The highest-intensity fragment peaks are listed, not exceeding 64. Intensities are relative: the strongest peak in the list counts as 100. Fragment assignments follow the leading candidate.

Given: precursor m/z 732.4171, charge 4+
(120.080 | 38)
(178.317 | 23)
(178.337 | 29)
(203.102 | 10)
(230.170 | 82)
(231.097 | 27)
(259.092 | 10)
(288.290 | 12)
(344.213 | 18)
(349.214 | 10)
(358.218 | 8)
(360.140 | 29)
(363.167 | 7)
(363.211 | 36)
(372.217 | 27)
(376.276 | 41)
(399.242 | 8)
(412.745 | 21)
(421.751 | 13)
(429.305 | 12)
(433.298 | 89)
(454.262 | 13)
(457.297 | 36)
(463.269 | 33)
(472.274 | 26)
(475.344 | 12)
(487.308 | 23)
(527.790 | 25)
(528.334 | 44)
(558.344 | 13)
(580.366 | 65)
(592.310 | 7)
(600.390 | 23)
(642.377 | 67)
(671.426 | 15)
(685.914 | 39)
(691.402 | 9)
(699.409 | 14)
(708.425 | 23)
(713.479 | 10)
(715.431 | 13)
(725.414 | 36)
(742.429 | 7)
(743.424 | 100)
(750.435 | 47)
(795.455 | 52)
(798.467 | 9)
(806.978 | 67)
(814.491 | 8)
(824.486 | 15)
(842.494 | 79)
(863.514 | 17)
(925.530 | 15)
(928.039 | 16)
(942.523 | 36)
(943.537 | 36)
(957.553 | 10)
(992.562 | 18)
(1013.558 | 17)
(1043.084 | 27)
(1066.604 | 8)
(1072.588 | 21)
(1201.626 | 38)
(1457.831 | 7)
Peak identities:
376.28 → y1 +K[TMT6plex]
433.30 → y2 +G
580.37 → y3 +F
708.43 → y4 +Q
795.46 → y5 +S
942.52 → y6 +F
1013.56 → y7 +A
685.91 → y8(2+) +K[TMT6plex]
750.44 → y9(2+) +E
806.98 → y10(2+) +L
863.51 → y11(2+) +I
928.04 → y12(2+) +E
992.56 → y13(2+) +E
1043.08 → y14(2+) +T
344.21 → b1 +[TMT6plex]-N
457.30 → b2 +L
528.33 → b3 +A
642.38 → b4 +N
743.42 → b5 +T
842.49 → b6 +V
943.54 → b7 +T
1072.59 → b8 +E
1201.63 → b9 +E
957.55 → b13(2+)
1066.60 → b15(2+) +AF
691.40 → y4-17
798.47 → y10-17(2+)
725.41 → b5-18
824.49 → b6-18
925.53 → b7-18
429.31 → a2
715.43 → a5
203.10 → internal TE-28
231.10 → internal TE
259.09 → internal EE
360.14 → internal TEE
363.17 → internal FSQ
487.31 → internal EK[TMT6plex]
558.34 → internal EK[TMT6plex]A
600.39 → internal LEK[TMT6plex]
671.43 → internal LEK[TMT6plex]A
713.48 → internal ILEK[TMT6plex]
120.08 → F immonium
230.17 → tag ion
Top hit: [TMT6plex]-NLANTVTEEILEK[TMT6plex]AFSQFGK[TMT6plex] (prob. 99%)
Mods: a TMT 6/10/11-plex tag on the N-terminus, a TMT 6/10/11-plex tag on K13 and a TMT 6/10/11-plex tag on K20 | Explained intensity: 81% | Cleavages seen: 19 of 19 | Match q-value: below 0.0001 | From protein: Heterogeneous nuclear ribonucleoprotein Q (SYNCRIP, O60506) | Observed mass: 2925.639 Da

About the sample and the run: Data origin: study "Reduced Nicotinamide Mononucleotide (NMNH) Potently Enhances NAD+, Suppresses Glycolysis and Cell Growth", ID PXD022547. Sample species: Homo sapiens. Proteins were subjected to digestion with trypsin. The mass spectrometer used was Orbitrap Fusion Lumos, with HCD as the fragmentation method.